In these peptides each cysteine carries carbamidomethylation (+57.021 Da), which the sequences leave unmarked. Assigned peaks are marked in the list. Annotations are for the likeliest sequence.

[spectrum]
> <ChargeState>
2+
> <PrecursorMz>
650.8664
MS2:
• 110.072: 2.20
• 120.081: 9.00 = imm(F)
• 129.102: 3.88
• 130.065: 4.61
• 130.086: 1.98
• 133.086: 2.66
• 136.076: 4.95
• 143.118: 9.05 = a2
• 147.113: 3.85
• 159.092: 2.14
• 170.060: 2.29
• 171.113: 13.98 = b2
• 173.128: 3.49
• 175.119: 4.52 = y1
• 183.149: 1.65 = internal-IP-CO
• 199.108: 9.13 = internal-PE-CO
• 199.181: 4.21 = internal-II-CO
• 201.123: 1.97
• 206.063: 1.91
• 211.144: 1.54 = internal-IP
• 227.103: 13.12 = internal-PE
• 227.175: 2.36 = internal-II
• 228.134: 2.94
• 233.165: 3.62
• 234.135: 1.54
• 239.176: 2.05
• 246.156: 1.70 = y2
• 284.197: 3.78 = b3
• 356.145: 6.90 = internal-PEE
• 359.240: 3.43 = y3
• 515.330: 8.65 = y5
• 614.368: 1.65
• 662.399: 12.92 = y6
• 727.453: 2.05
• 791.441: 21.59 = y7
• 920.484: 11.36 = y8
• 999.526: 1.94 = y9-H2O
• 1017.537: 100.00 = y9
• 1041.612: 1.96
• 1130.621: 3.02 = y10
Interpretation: GIIPEEFGVIAR
Probability: 99%
Modifications: none; Precursor error: -0.3 ppm; Intensity explained: 82%; Bond coverage: 9 of 11; Order not fixed by the main ion series: G1-I2, G8-V9

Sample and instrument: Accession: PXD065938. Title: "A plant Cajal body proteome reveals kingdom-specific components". The sample material stems from Nicotiana benthamiana. The sample: material: leaf; extract: streptavidin-enriched biotinylated proteins; treatment: biotin labelling; method: Q Exactive HF, top7; pooled peak list. Proteins were cut into peptides with trypsin. Where isotope peaks gave a fragment's charge, it was converted to its singly charged m/z.